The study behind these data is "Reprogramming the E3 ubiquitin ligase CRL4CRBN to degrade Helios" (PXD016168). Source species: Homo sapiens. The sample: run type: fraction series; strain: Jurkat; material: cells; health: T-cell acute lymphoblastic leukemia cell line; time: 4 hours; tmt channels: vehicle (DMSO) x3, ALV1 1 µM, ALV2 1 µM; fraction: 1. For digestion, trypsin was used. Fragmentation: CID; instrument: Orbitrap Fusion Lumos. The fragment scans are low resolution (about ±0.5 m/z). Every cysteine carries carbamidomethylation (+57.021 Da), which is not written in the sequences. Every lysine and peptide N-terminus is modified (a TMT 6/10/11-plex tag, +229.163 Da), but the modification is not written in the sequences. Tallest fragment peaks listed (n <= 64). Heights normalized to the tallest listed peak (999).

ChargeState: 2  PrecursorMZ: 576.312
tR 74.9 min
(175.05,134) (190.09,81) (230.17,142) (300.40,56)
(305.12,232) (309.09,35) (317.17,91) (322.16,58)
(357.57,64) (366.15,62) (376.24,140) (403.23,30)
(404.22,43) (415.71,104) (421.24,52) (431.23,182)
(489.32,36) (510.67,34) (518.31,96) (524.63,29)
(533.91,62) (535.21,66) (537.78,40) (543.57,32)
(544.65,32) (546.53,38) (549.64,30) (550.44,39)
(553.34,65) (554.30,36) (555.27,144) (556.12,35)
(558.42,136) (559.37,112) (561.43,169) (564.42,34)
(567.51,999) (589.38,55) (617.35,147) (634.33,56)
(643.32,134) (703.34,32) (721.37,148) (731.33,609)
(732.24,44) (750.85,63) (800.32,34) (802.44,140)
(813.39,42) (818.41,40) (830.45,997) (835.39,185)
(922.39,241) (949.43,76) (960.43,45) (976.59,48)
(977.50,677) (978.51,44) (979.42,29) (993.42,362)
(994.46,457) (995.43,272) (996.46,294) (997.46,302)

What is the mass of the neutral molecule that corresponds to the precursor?
1150.609 Da, found by subtracting 1.00728 from the m/z and multiplying the difference by 2.

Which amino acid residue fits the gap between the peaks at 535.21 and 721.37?
Between the peaks lies a gap of 186.16, matching tryptophan (W), for which the residue mass is 186.08.

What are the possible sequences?
SNWNVFR, 99%

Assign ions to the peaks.
175.05 (y1); 305.12 (y2-NH3); 317.17 (b1); 322.16 (y2); 404.22 (y3-NH3); 421.24 (y3); 431.23 (b2); 518.31 (y4-NH3); 535.21 (y4); 567.51 (prec-H2O 2+); 589.38 (a3); 617.35 (b3); 721.37 (y5); 731.33 (b4); 732.24 (b4 isotope); 802.44 (a5); 813.39 (b5-NH3); 818.41 (y6-NH3); 830.45 (b5); 835.39 (y6); 960.43 (b6-NH3); 977.50 (b6); 978.51 (b6 isotope)

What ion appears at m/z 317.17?
m/z 317.17 represents b1, namely the first residue (S), charge 1+.

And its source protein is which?
Lysine-specific demethylase 3A (KDM3A, Q9Y4C1), residues 961 to 967.

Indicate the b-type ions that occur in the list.
b1, b2, b3, b4, b5 and b6.